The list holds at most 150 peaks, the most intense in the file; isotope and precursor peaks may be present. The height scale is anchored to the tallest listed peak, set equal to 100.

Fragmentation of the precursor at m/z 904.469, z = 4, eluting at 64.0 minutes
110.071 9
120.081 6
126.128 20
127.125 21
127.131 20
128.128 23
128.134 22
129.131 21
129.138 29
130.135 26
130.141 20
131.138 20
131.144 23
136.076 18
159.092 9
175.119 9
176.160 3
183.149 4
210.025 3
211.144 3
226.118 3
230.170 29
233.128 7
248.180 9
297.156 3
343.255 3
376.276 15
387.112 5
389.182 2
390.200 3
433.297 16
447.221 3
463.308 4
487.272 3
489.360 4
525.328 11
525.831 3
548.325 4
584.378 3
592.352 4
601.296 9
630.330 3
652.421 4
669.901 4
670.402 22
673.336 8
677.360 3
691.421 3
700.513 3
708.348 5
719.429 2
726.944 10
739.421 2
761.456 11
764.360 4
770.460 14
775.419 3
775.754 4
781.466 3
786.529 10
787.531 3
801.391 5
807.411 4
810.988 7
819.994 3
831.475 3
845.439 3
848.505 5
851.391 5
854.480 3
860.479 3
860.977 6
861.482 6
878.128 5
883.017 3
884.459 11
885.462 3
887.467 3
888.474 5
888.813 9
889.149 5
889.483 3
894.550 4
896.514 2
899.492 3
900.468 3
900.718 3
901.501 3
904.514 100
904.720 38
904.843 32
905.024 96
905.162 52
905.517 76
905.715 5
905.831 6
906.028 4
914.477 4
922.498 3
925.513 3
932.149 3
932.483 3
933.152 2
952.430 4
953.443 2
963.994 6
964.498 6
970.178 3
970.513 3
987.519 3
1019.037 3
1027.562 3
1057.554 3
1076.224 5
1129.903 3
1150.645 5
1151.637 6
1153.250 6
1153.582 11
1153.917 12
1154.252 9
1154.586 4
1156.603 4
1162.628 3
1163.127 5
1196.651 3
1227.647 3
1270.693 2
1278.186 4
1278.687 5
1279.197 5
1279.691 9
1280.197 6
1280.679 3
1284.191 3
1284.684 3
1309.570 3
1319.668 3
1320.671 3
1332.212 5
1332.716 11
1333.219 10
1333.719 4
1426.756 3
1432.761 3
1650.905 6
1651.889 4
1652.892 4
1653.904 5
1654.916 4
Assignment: [+229.1629]-C[+57.0215]GPGYSTPLEAMK[+229.1629]GPREEIVYLPC[+57.0215]IYR - 90%
PTMs: a TMT 6/10/11-plex tag on the N-terminus, carbamidomethylation on C1, a TMT 6/10/11-plex tag on K13 and carbamidomethylation on C24
Chemical formula: C156[13C]8H258N38[15N]2O45S3
Calculated monoisotopic mass: 3613.8501 Da
Explained intensity: 31%
Organism: Mus musculus
Stretches of unproven order: P3-G4, P8-E10, A11-E18, I19-Y21, P23-Y26
Peak identities:
m/z 129.138: reporter
m/z 230.170: cleaved tag
m/z 130.135: reporter
m/z 128.128: reporter
m/z 131.144: reporter
m/z 128.134: reporter
m/z 129.131: reporter
m/z 127.125: reporter
m/z 127.131: reporter
m/z 130.141: reporter
m/z 126.128: reporter
m/z 131.138: reporter
m/z 136.076: Imm-Y
m/z 1332.716: y(20)++ iso1
m/z 1333.219: y(20)++ iso2
m/z 888.813: y(20)+++ iso1
m/z 175.119: y(1)+
m/z 601.296: b(4)+
m/z 888.474: y(20)+++
m/z 889.149: y(20)+++ iso2
m/z 1332.212: y(20)++
m/z 1163.127: y(17)++ iso1
m/z 708.348: y(5)+
m/z 851.391: b(6)+
m/z 952.430: b(7)+
m/z 775.754: y(17)+++ iso1
m/z 1333.719: y(20)++ iso3
m/z 764.360: b(5)+
m/z 889.483: y(20)+++ iso3
m/z 932.483: b(21)+++ iso1
m/z 775.419: y(17)+++
m/z 390.200: b(1)+
m/z 932.149: b(21)+++
m/z 1196.651: y(9)+
m/z 447.221: b(2)+
m/z 1162.628: y(17)++

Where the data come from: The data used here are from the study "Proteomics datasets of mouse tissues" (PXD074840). In terms of species, the sample is from Mus musculus. Sample conditions: strain: C57BL/6N; sex: male and female mixed in TMT set. The proteins underwent trypsin digestion. How were the spectra acquired? On Orbitrap Exploris 240, using HCD.